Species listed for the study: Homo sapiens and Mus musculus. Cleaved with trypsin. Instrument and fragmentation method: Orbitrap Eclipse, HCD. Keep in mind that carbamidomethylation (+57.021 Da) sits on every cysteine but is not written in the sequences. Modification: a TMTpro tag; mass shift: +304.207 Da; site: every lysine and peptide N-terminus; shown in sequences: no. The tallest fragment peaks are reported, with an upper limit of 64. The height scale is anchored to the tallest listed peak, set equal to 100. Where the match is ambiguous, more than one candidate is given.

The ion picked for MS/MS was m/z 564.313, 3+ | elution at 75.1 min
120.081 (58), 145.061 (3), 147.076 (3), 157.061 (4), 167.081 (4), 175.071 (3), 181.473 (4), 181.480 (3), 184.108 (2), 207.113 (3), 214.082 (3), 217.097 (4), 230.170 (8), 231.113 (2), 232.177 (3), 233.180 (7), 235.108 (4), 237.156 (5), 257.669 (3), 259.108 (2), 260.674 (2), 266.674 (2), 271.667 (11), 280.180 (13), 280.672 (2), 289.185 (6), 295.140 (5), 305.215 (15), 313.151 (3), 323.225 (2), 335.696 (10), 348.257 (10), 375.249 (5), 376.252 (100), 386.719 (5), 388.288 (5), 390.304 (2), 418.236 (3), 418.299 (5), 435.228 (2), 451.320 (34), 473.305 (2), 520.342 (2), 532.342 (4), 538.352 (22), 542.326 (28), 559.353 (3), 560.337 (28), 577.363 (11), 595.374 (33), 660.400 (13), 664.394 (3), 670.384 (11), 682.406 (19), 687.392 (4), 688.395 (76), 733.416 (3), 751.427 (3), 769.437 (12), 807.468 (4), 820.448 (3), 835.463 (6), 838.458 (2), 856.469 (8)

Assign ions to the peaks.
120.08 imm(F); 145.06 internal SG; 147.08 internal SS-CO; 157.06 internal SS-H2O; 175.07 internal SS; 207.11 internal FS-CO; 217.10 internal FS-H2O; 235.11 internal FS; 260.67 y2-H2O^2+; 289.19 y3-H2O^2+; 295.14 internal PSQ-H2O; 305.22 intact tag; 313.15 internal PSQ; 348.26 a1; 376.25 b1; 451.32 y1; 473.31 b2; 520.34 y2-H2O; 532.34 a3; 538.35 y2; 542.33 b3-H2O; 560.34 b3; 577.36 y3-H2O; 595.37 y3; 660.40 a4; 664.39 y4-H2O; 670.38 b4-H2O; 682.41 y4; 688.40 b4; 751.43 y5-H2O; 769.44 y5; 807.47 a5; 835.46 b5; 838.46 y6-H2O; 856.47 y6

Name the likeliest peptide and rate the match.
APSQFSSSGSK
How sure: 0.99

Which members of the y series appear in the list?
y1, y2, y3, y4, y5 and y6.

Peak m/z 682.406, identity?
That peak, m/z 682.406, is y4: the last 4 residues (SGSK), charge 1+.

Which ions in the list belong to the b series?
b1, b2, b3, b4 and b5.